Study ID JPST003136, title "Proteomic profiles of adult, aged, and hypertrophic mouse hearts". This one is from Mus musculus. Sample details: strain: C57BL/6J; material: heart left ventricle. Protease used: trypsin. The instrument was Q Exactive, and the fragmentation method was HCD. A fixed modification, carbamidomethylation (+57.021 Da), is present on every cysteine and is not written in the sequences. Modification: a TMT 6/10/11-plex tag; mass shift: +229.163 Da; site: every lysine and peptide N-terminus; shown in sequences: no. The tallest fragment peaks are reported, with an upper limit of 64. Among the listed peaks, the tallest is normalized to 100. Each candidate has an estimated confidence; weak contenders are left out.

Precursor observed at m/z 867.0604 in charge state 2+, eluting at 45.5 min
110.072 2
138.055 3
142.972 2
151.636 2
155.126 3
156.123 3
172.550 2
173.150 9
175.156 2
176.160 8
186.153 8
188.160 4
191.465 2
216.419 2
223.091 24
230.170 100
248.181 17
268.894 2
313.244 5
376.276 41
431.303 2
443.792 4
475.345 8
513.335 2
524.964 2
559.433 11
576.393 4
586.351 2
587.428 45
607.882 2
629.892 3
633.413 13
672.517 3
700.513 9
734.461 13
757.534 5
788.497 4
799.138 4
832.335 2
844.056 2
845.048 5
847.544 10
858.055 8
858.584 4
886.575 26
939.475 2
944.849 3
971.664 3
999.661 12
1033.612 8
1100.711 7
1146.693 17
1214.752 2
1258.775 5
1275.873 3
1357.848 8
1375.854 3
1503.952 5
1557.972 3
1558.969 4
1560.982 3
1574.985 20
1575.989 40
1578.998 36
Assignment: KLGELTGTVK
Match confidence: very strong, 99%
Alternative assignments: n/a
Modified residues: only the fixed ones | Molecular formula: C70[13C]12H144N15[15N]3O21 | Calculated mass: 1732.1067 Da | Mass error: -0.3 ppm | Intensity explained: 58% | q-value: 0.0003 | Neutral mass: 1732.106 Da | Order taken from the database: none
Marked peaks: cleaved tag (230.17), y1 (376.28), y2 (475.35), a1 (559.43), y3 (576.39), b1 (587.43), b8^2+ (629.89), y4 (633.41), a2 (672.52), b2 (700.51), y5 (734.46), b3 (757.53), y6 (847.54), p-H2O^2+ (858.06), a4 (858.58), b4 (886.58), a5 (971.66), b5 (999.66), y8 (1033.61), b6 (1100.71), y9 (1146.69), b8 (1258.78), b9 (1357.85)